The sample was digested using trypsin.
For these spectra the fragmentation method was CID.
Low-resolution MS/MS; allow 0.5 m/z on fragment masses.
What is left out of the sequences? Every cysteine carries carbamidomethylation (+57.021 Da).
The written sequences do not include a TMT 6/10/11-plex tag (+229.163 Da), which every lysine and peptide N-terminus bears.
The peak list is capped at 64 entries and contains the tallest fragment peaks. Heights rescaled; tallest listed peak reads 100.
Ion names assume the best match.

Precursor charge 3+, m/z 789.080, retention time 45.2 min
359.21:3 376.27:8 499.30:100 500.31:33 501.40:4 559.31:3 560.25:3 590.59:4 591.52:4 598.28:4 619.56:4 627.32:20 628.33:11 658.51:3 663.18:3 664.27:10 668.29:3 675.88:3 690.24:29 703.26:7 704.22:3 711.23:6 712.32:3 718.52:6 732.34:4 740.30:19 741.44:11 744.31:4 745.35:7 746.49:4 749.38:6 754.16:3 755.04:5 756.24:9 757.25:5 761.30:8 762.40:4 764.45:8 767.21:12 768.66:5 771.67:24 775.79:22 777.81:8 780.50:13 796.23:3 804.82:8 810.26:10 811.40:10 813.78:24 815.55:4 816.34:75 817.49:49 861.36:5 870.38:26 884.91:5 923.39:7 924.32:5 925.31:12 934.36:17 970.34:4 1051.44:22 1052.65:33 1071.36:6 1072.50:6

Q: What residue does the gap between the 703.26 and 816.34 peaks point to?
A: It works out to 113.08, which fits leucine or isoleucine (L/I) (residue mass 113.08).

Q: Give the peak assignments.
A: 359.21 (b1); 499.30 (y4); 500.31 (y4 iso1); 627.32 (y5); 628.33 (y5 iso1); 703.26 (b4); 704.22 (b4 iso1); 740.30 (y6); 741.44 (y6 iso1); 775.79 (y15^2); 813.78 (b14^2); 816.34 (b5); 817.49 (b5 iso1); 870.38 (b15^2); 934.36 (b16^2); 970.34 (b7); 1071.36 (b8)

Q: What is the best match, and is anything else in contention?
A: EESQLPGTGGPEDVLQPVQR
Confidence: 99%
Other possibilities: none

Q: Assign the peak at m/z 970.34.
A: m/z 970.34 = b7; the first 7 residues (EESQLPG), charge 1+.

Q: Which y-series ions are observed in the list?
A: y4, y5, y6 and y15.